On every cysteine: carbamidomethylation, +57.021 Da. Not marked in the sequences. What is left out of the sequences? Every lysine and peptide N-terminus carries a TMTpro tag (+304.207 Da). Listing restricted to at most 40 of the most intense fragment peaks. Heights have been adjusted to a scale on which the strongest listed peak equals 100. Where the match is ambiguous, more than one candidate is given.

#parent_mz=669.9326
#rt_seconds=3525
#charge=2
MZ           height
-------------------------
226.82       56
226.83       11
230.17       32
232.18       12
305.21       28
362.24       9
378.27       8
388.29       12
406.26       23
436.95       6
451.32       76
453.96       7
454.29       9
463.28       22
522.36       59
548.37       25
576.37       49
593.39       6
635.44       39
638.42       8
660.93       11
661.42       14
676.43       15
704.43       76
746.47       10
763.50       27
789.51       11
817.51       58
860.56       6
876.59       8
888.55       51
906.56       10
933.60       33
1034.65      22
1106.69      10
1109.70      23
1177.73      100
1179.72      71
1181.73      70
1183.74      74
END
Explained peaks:
ion	m/z
y(1) +K	451.32
y(2) +A	522.36
y(3) +L	635.44
y(4) +Q	763.50
y(5) +L	876.59
y(6) +G	933.60
b(1) +T	406.26
b(2) +G	463.28
b(3) +L	576.37
b(4) +Q	704.43
b(5) +L	817.51
b(6) +A	888.55
y(4)-NH3	746.47
a(1)	378.27
a(3)	548.37
a(4)	676.43
a(5)	789.51
a(6)	860.56
parent-H2O++	660.93
parent-NH3++	661.42
cleaved tag	305.21
Call: TGLQLAK (firm)
PTMs: only the fixed ones | Elemental formula: C48[13C]14H109N11[15N]4O16 | Calculated mass: 1337.8528 Da | Mass error: -1.6 ppm | Matched intensity: 54% | Bond coverage: 6 of 6 | Neutral mass: 1337.851 Da | Order not shown by the fragments: none

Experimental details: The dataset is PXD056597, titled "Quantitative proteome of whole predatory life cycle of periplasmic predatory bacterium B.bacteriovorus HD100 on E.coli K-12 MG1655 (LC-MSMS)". Species: Bdellovibrio bacteriovorus HD100. Experimental condition: strain: HD100 and K-12 MG1655; material: cell pellet; genotype: wild type; medium: Ca/HEPES buffer. Digested with trypsin. The spectra were recorded on Orbitrap Fusion Lumos.